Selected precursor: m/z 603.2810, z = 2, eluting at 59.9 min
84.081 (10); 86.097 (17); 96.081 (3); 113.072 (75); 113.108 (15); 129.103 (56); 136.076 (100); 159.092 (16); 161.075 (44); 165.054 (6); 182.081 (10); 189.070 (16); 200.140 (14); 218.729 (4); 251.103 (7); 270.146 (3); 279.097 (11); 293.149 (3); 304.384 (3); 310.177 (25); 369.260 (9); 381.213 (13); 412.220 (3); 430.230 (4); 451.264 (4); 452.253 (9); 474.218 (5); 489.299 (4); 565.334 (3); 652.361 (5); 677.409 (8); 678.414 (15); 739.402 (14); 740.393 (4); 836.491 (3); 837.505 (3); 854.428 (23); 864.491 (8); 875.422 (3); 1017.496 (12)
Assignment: GMYDSSLAAKY (99%)
Modifications: none
Matched intensity: 57%
Backbone bonds with an ion: 9 of 10
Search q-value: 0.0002
From protein: Peroxisomal acyl-coenzyme A oxidase 3 (ACOX3, O15254)
Location: 111-121
Order taken from the database: G1-M2
Labelled peaks:
84.081: K-17 immonium
86.097: L/I immonium
136.076: Y immonium
161.075: a2
182.081: y1
189.070: b2
200.140: internal AK
251.103: internal YD-28
279.097: internal YD
293.149: y2-17
310.177: y2
381.213: y3
452.253: y4
565.334: y5
652.361: y6
739.402: y7
854.428: y8
1017.496: y9

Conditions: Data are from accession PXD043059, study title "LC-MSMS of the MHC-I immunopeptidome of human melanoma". The sample analysed here came from Homo sapiens. Sample details: extract: MHC class I immunoprecipitated peptides. Measurement was carried out with no protease digestion. Note that the instrument was orbitrap.